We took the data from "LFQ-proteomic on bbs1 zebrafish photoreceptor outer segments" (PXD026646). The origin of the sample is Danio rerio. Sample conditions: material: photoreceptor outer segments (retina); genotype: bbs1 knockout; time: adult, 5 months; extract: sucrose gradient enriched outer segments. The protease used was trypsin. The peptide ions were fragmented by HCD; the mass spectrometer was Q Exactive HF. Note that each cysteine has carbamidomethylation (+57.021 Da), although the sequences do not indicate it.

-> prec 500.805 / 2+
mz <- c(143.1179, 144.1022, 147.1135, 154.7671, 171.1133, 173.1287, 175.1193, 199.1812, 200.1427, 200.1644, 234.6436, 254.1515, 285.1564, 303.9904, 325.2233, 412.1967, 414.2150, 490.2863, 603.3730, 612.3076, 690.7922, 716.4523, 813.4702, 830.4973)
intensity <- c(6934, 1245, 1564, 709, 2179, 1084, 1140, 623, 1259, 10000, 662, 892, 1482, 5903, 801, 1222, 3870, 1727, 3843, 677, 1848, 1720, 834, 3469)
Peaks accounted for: 147.1135 (y1 +K), 490.2863 (y4 +ETL), 603.3730 (y5 +L), 716.4523 (y6 +L), 830.4973 (y7 +N), 171.1133 (b2 +GL), 285.1564 (b3 +N), 813.4702 (y7-NH3), 143.1179 (a2)
Interpretation: GLNLLETLK
ID confidence: confident
Elemental formula: C45H81N11O14
Calculated mass: 999.5964 Da
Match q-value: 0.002
Measured neutral mass: 999.595 Da